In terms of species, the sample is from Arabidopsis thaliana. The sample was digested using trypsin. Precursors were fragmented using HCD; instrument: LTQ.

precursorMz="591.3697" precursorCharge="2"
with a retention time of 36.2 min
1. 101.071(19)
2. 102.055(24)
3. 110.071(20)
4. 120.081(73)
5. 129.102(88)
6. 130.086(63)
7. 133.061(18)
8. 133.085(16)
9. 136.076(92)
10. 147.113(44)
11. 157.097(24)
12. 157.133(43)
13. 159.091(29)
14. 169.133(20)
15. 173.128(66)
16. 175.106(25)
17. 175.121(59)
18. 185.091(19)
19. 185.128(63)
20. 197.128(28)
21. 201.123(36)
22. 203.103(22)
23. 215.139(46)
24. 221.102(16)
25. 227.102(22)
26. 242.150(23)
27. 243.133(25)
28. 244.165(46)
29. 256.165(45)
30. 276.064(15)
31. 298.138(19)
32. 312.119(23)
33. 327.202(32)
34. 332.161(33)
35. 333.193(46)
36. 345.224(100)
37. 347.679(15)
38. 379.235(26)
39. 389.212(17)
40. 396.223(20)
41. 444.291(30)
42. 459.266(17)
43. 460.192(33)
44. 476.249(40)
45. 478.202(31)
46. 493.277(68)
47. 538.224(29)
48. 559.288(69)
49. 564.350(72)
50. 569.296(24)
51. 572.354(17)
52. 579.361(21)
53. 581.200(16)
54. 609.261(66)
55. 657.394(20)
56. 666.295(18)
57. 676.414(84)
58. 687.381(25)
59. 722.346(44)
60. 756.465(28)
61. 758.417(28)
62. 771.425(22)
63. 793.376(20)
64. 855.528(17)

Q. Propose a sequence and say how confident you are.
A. LAAAVVINSVPK - almost certain

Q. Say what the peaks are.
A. 147.113 y1+ | 244.165 y2+ | 657.394 y6+ | 756.465 y7+ | 855.528 y8+ | 185.128 b2+ | 256.165 b3+ | 327.202 b4+ | 129.102 y1-H2O+ | 130.086 y1-NH3+ | 157.133 a2+

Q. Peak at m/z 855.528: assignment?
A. You are looking at y8+ at m/z 855.528, which corresponds to the last 8 residues (VVINSVPK), charge 1+.